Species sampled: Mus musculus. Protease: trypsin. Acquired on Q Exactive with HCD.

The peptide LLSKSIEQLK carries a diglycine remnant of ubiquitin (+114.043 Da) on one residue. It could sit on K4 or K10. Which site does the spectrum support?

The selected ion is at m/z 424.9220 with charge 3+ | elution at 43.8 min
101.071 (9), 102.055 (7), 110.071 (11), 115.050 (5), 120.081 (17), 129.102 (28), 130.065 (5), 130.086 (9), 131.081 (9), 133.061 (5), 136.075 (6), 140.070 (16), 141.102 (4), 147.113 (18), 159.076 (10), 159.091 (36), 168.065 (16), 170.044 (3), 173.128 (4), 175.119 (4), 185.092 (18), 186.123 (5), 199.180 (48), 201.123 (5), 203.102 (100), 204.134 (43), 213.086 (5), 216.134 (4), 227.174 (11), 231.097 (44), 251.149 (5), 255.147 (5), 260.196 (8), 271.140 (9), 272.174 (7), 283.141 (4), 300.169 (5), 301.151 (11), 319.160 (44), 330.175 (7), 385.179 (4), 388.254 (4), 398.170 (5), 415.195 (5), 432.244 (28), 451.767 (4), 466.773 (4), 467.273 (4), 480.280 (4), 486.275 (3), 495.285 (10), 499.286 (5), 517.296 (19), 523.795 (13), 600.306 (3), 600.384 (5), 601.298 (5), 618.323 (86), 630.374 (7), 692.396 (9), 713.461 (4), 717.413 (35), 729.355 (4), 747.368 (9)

y1 at 147.113, y4 at 517.296 and y6 at 717.413 can be explained by K4 but not by K10. Modification site K4, peptide LLSK[+114.0429]SIEQLK.

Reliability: confident, 99%
Fragment annotation:
  199.180 a2
  717.413 y6
  129.102 y1-H2O
  517.296 y4
  147.113 y1
  523.795 y8++
  227.174 b2
  130.086 y1-NH3
  101.071 immonium Q
  260.196 y2
  630.374 y5
  102.055 immonium E
  499.286 y4-H2O
  480.280 y7++
  388.254 y3
Apparently also in the isolation window: TEWLDGK/2 at m/z 424.71, with y2 204.134, b2 231.097, y3 319.160, y4 432.244, y5 618.323, y6 747.368